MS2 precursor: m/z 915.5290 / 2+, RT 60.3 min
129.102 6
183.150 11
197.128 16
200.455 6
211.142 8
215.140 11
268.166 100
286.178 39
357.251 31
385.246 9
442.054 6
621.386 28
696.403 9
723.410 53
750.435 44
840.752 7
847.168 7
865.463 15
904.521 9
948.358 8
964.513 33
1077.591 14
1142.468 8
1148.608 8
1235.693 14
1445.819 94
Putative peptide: LTAVPLSALVDEPVHIR
Confidence: 0.99
Modified residues: none | Elemental formula: C83H140N22O24 | Precursor error: +1.3 ppm | Share of listed intensity explained: 84% | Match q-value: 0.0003 | Taxon: Rattus norvegicus | Measured neutral mass: 1829.043 Da
Assignments:
b3-H2O+: 268.166
y13+: 1445.819
y13++: 723.410
y6+: 750.435
b3+: 286.178
y8+: 964.513
a4+: 357.251
y5+: 621.386
b2-H2O+: 197.128
y7+: 865.463
y9+: 1077.591
y11+: 1235.693
b2+: 215.140
b4+: 385.246

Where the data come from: Sample source (organism): Rattus norvegicus. Cells lysed in IP lysis buffer; media proteins acetone-precipitated; urea denaturation, TCEP reduction, iodoacetamide alkylation, trypsin digestion, C18 tip desalting; LC-MS/MS on Q Exactive. The sample: treatment: vehicle (DMSO); dose: 0 µM (1% DMSO); time: 24 h. Protein cleavage by trypsin. Tandem mass spectra were obtained on Q Exactive.